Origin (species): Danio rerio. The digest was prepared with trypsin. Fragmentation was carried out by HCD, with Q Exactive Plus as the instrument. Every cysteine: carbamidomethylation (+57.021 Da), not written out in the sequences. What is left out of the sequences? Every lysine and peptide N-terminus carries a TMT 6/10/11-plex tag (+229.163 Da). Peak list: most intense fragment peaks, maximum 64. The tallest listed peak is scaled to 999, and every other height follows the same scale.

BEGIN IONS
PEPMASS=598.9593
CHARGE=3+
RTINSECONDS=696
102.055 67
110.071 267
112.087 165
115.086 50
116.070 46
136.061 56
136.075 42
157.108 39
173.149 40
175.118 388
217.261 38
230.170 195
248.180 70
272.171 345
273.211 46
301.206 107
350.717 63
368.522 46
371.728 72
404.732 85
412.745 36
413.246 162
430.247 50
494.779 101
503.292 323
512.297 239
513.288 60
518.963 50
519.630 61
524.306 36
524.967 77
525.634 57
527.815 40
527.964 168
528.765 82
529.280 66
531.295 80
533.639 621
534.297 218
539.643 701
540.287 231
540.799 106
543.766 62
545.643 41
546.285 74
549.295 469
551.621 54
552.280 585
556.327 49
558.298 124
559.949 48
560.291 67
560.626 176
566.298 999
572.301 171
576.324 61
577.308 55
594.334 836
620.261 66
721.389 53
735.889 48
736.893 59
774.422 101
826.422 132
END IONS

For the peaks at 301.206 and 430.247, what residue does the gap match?
The two peaks differ by 129.041; this matches glutamate (E), residue mass 129.043.

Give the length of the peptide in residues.
The peptide has 12 residues.

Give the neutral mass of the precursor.
Mass (neutral) 1793.856 Da, computed as (m/z − 1.00728) × 3.

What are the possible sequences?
{"AERRT[+79.9663]PT[+79.9663]PPPQR": "confident"}

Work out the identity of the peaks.
y1 175.118, y5 594.334, b1 301.206, b2 430.247, b4 2+ 371.728, y1-H2O 157.108, y5-NH3 577.308, y7-H3PO4 774.422, b5-H3PO4 2+ 413.246, b7-H3PO4 2+ 552.280, a1 273.211, parent-H3PO4 3+ 566.298, E immonium 102.055, R-NH3 immonium 112.087, tag ion 230.170

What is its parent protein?
Multiple myeloma tumor-associated protein 2 (zgc:63882, F1QZ61), residues 260 to 271.

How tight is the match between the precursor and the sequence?
Calculation gives m/z 598.9587, hence an error of +1.0 ppm.

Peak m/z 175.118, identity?
The peak at m/z 175.118 is y1: the last residue (R), charge 1+.

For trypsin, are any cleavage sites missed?
2, namely after R3 and R4.